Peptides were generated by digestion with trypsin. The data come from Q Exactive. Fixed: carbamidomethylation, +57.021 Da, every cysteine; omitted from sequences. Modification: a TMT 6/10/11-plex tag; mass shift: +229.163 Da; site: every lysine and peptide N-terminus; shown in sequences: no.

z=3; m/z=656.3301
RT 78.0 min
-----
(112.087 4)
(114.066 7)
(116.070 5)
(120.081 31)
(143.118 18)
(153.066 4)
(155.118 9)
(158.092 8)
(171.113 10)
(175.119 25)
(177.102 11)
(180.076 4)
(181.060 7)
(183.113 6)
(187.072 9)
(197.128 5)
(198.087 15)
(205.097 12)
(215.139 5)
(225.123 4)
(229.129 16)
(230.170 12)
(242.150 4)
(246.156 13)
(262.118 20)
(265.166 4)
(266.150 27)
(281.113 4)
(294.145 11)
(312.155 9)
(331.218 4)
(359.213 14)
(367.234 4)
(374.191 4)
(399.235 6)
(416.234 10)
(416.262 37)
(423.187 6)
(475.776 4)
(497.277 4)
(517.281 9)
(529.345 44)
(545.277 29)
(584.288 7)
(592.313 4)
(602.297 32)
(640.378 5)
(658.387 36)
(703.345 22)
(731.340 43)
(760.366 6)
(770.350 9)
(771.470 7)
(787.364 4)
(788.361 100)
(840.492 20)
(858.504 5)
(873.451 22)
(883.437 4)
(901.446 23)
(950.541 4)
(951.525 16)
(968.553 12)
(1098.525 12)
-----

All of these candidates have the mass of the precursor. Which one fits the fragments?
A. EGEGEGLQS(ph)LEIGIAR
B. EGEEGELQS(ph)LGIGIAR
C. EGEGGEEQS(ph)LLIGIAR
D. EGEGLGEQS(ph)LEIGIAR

A fits best. The number of matched b and y ions is 13 for A, 8 for B, 9 for C and 11 for D.

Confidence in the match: near certain
Ion assignments: 112.087 immonium R-17; 143.118 GL-28 internal; 158.092 y1-17; 171.113 GL internal; 175.119 y1; 187.072 GE internal; 229.129 y2-17; 230.170 whole tag; 242.150 LQ internal; 246.156 y2; 331.218 a1; 359.213 b1; 399.235 y4-17; 416.234 b2; 416.262 y4; 517.281 a3; 529.345 y5; 545.277 b3; 584.288 b4-18; 602.297 b4; 640.378 y6-18; 658.387 y6; 703.345 y13-17(2+); 731.340 b5; 760.366 a6; 770.350 b6-18; 771.470 y7; 788.361 b6; 840.492 y8-98; 873.451 a7; 883.437 b7-18; 901.446 b7; 968.553 y9-98; 1098.525 b9-98